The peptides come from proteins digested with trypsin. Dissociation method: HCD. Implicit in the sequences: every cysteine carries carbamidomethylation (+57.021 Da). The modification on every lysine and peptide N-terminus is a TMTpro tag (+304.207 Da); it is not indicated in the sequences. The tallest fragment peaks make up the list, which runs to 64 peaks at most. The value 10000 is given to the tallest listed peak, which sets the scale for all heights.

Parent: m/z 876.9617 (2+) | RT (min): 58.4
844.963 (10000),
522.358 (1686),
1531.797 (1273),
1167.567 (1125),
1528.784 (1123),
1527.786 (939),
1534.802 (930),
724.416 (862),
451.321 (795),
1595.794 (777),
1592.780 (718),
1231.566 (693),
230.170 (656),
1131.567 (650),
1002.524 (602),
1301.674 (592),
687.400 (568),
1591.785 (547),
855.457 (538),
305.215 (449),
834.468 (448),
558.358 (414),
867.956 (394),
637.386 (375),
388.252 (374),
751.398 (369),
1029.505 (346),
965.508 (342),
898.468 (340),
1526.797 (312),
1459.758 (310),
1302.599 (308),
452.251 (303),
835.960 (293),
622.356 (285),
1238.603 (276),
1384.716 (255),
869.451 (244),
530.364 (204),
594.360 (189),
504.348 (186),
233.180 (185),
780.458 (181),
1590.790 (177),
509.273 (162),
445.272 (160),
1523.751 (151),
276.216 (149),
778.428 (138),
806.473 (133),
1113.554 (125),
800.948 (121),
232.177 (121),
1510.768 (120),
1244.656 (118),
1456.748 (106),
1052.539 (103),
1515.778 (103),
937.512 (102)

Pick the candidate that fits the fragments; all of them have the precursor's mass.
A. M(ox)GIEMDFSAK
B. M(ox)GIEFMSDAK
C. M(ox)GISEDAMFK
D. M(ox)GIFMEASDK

Best fit: B

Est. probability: 0.99
Fragment ions: y1+ 451.321, y2+ 522.358, y3+ 637.386, y4+ 724.416, y5+ 855.457, y6+ 1002.524, y7+ 1131.567, y8+ 1244.656, y9+ 1301.674, b1+ 452.251, b2+ 509.273, b3+ 622.356, b4+ 751.398, b5+ 898.468, b6+ 1029.505, b8+ 1231.566, b9+ 1302.599, y2-H2O+ 504.348, y7-H2O+ 1113.554, b2-CH4SO+ 445.272, b3-CH4SO+ 558.358, b4-CH4SO+ 687.400, b5-CH4SO+ 834.468, b6-CH4SO+ 965.508, b7-CH4SO+ 1052.539, b8-CH4SO+ 1167.567, b9-CH4SO+ 1238.603, a3+ 594.360, p-CH4SO++ 844.963, p-H2O++ 867.956, whole tag 305.215